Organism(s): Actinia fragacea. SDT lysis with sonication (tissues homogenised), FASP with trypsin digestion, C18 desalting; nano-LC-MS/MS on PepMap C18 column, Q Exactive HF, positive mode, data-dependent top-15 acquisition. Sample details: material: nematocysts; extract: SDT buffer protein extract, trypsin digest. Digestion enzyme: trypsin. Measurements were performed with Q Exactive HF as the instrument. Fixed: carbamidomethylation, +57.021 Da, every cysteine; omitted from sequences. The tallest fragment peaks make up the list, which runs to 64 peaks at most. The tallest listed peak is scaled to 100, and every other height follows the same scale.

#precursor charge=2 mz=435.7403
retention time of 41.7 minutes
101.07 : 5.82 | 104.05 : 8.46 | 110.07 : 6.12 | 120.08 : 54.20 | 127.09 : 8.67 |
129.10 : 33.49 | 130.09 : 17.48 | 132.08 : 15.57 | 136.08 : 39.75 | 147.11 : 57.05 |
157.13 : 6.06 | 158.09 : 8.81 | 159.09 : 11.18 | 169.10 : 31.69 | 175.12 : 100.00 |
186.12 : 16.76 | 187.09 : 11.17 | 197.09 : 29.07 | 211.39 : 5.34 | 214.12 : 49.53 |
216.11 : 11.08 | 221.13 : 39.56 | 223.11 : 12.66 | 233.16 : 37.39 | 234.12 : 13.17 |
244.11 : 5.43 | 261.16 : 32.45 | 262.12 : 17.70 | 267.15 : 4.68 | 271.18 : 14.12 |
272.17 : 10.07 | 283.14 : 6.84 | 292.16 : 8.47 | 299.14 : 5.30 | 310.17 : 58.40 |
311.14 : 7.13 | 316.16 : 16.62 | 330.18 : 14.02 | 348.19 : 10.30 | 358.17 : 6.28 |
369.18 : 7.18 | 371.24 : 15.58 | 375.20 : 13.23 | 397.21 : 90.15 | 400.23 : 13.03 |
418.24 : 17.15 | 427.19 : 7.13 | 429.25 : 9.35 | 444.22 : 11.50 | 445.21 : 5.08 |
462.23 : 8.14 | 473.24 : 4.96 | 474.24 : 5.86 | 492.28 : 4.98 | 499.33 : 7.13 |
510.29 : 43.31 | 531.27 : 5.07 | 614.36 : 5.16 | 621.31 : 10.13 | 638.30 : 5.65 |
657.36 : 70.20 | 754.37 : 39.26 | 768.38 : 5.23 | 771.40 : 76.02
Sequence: VNFLSYK
Match confidence: 0.99
Chemical formula: C42H63N9O11 | Calculated mass: 869.4647 Da | Backbone bonds with an ion: 6 of 6 | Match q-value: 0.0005 | Source protein: Band 4.1-like protein 1 (LOC116288924, A0A6P8HGD4) | Precursor neutral mass: 869.466 Da | Order not shown by the fragments: none
Assignments: 397.21 = y3, 771.40 = y6, 657.36 = y5, 310.17 = y2, 147.11 = y1, 120.08 = immonium F, 214.12 = b2, 510.29 = y4, 136.08 = immonium Y, 754.37 = y6-NH3, 233.16 = int FL-CO, 129.10 = y1-H2O, 261.16 = int FL, 197.09 = b2-NH3, 262.12 = int NF, 130.09 = y1-NH3, 186.12 = a2, 330.18 = int FLS-H2O, 375.20 = int NFL, 234.12 = int NF-CO, 348.19 = int FLS, 292.16 = y2-H2O, 462.23 = int NFLS, 492.28 = y4-H2O